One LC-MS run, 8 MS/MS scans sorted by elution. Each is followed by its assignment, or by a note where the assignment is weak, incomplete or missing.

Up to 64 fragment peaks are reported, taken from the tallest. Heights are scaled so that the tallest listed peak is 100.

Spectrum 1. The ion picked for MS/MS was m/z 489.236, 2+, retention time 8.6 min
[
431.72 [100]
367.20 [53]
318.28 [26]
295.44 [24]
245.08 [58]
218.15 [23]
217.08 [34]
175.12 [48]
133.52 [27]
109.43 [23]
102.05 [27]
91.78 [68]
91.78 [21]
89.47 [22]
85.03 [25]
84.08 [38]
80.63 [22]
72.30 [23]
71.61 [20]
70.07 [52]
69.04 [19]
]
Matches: unassigned
Observed mass: 976.457 Da

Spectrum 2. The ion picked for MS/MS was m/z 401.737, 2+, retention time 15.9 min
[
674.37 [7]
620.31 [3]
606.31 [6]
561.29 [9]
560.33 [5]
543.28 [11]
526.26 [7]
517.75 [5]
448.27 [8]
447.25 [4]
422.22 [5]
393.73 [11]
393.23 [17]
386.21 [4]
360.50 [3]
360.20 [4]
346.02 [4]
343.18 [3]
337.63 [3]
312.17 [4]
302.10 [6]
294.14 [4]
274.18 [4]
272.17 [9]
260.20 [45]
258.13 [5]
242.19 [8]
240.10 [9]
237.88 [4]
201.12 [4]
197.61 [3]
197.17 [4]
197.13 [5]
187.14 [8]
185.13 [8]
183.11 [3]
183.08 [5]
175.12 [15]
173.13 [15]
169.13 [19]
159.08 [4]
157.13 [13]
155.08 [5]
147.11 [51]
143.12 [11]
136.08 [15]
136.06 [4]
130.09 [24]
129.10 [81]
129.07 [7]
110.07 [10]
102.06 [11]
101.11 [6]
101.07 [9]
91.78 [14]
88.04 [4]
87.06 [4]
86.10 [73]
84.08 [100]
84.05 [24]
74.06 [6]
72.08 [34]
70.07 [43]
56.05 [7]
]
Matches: {"KLEGDLK": "very weak", "KLEGDIK": "very weak"}
Observed mass: 801.459 Da
Peaks accounted for under the best match: 147.11 -> y1 +K, 260.20 -> y2 +L, 561.29 -> y5 +EGD, 674.37 -> y6 +L, 242.19 -> b2 +KL, 543.28 -> b5 +EGD, 129.10 -> y1-18, 130.09 -> y1-17, 101.11 -> a1, 302.10 -> internal EGD, 84.05 -> E-18 immonium, 84.08 -> K-17 immonium, 86.10 -> L/I immonium, 88.04 -> D immonium, 102.06 -> E immonium

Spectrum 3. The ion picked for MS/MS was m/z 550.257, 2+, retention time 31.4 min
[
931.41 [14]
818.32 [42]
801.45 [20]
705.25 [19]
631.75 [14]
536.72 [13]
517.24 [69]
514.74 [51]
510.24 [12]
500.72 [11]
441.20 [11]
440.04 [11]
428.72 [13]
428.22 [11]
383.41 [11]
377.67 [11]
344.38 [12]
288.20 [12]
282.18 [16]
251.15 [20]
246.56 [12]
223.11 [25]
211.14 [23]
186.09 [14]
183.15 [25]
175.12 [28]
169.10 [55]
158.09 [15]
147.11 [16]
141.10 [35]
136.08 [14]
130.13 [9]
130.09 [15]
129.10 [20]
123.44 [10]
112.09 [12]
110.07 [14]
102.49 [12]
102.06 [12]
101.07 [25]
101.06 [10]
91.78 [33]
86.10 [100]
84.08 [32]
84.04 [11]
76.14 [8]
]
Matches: no reliable match
Observed mass: 1098.499 Da

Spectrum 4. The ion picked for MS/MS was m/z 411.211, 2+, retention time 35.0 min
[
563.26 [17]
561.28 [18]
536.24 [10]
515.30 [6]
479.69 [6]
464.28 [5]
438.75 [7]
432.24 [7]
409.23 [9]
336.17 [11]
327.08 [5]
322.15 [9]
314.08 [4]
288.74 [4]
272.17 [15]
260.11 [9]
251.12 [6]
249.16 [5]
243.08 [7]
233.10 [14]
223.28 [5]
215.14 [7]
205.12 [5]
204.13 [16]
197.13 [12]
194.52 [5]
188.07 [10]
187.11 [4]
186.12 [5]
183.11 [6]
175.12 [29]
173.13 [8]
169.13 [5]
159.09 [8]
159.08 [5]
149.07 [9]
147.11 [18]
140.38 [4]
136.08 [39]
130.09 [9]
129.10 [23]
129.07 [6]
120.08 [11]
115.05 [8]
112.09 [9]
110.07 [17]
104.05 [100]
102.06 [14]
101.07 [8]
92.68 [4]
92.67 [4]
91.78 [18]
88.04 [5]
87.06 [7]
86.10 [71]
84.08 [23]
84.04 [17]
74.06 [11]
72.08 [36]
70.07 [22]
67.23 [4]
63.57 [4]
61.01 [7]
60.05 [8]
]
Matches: no peptide assigned
Observed mass: 820.407 Da

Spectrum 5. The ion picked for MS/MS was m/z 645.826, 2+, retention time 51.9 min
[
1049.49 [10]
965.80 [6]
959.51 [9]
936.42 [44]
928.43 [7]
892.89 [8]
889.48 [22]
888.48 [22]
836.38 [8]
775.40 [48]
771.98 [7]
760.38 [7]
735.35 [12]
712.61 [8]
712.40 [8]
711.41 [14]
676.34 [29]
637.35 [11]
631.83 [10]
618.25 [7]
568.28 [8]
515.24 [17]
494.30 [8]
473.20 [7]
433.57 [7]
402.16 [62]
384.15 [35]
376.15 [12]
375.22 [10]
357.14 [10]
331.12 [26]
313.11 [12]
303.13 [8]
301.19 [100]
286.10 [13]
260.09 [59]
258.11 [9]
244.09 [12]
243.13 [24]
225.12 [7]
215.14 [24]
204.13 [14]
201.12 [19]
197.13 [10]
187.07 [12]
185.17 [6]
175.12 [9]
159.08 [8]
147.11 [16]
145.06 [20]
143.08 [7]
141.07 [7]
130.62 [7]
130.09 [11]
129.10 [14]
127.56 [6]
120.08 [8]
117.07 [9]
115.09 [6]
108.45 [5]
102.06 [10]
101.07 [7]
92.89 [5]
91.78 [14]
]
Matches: unidentified
Observed mass: 1289.637 Da

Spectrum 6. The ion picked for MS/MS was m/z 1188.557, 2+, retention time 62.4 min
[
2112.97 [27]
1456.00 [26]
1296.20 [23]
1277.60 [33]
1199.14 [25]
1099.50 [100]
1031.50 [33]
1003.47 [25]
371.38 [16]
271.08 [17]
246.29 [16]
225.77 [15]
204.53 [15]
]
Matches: {"C[Carbamidomethyl]HNYDLKPAKWDTSQEQQK": "weak"}
Observed mass: 2375.099 Da
Peaks accounted for: 1277.60 -> y10, 1099.50 -> b9, 1031.50 -> y17-17^2

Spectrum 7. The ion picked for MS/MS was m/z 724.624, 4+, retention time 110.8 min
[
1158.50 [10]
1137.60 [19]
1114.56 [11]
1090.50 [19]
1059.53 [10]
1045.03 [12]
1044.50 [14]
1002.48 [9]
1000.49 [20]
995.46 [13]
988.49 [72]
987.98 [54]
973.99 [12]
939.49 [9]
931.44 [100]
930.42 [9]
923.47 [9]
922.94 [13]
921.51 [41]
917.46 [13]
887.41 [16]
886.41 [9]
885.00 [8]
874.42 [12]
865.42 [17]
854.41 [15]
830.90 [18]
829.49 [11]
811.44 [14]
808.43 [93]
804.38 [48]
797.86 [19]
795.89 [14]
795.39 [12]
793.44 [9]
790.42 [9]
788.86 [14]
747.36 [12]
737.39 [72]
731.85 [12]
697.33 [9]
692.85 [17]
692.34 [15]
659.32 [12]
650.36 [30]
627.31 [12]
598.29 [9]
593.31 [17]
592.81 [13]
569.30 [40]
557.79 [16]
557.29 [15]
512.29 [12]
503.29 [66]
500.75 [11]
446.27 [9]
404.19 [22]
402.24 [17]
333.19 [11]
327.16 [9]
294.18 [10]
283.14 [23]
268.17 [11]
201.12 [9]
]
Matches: {"GPLPLSSQHRGDTDQASNILASFGLSAR": "strong"}
Chemical formula: C123H199N39O42
Theoretical neutral mass: 2894.4635 Da
Observed mass: 2894.467 Da
Peaks accounted for: 333.19 -> y3 +SAR, 446.27 -> y4 +L, 503.29 -> y5 +G, 650.36 -> y6 +F, 737.39 -> y7 +S, 808.43 -> y8 +A, 921.51 -> y9 +L, 268.17 -> b3 +GPL, 795.39 -> b15^2, 830.90 -> b16^2 +A, 874.42 -> b17^2 +S, 931.44 -> b18^2 +N, 987.98 -> b19^2 +I, 790.42 -> y8-18, 557.29 -> b11-17^2, 865.42 -> b17-18^2, 922.94 -> b18-17^2, 1114.56 -> b22-18^2, 201.12 -> internal LS, 557.79 -> b11-17^2+i, 795.89 -> b15^2+i, 988.49 -> b19^2+i

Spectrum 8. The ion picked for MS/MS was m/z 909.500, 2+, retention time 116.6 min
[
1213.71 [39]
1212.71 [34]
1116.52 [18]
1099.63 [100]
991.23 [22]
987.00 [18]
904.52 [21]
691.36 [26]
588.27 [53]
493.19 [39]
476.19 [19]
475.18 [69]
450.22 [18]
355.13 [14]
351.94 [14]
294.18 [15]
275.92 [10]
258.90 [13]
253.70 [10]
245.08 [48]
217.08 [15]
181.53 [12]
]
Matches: {"DEFTIIPVLVGALSESK": "strong"}
Chemical formula: C83H136N18O27
Theoretical neutral mass: 1816.9822 Da
Observed mass: 1816.985 Da
Peaks accounted for: 450.22 -> y4, 691.36 -> y7 +GAL, 1099.63 -> y11, 1212.71 -> y12 +I, 245.08 -> b2 +DE, 493.19 -> b4 +FT, 475.18 -> b4-18, 588.27 -> b5-18, 217.08 -> a2, 1213.71 -> y12+i

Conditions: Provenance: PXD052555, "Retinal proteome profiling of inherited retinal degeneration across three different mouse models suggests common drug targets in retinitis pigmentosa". Species of origin: Mus musculus. Recorded for this sample: material: retina; genotype: Pde6b rd10 homozygous; health: retinitis pigmentosa model; time: postnatal day 38; setting: dark rearing to postnatal day 28, then cyclic light rearing for 9 days; sex: female. Proteolysis: trypsin. Fragment spectra were generated by HCD and measured on Q Exactive.